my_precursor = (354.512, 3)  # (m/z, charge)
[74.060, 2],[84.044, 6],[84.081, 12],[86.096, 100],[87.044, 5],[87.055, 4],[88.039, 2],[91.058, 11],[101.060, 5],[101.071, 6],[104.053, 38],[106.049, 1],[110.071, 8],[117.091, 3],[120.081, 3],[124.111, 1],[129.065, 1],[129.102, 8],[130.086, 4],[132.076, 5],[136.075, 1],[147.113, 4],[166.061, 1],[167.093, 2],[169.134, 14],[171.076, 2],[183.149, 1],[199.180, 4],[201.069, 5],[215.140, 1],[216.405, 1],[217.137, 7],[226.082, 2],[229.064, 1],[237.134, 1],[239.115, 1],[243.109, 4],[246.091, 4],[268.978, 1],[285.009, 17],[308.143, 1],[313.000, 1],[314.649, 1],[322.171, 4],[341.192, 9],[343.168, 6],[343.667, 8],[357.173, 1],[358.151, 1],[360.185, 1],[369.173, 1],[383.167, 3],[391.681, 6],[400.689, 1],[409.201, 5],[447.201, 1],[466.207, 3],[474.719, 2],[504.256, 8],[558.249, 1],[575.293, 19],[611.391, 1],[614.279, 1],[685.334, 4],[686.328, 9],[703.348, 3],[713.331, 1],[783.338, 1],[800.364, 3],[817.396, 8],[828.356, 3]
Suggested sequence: IMNQAYH[Carbamidomethyl]K
How sure: probable
Calculated monoisotopic mass: 1060.5124 Da; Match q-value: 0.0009; Residues whose order the peaks leave open: none
Peak annotations:
mz,ion
74.060,y1++
84.044,imm. Q-NH3
84.081,imm. K-NH3
86.096,imm. L/I
87.055,imm. N
101.071,imm. Q
104.053,imm. M
110.071,imm. H
129.102,y1-H2O
130.086,y1-NH3
136.075,imm. Y
147.113,y1
217.137,a2
243.109,int NQ
246.091,int MN
341.192,y2
343.667,y5-NH3++
358.151,int YH[Carbamidomethyl]
400.689,y6-NH3++
409.201,y6++
466.207,y7-NH3++
474.719,y7++
504.256,y3
575.293,y4
686.328,y5-NH3
703.348,y5
800.364,y6-NH3
817.396,y6

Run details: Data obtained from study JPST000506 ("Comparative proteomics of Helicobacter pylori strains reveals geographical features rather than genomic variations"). Sample details: organism: Helicobacter pylori. Peptides were produced with trypsin as the protease.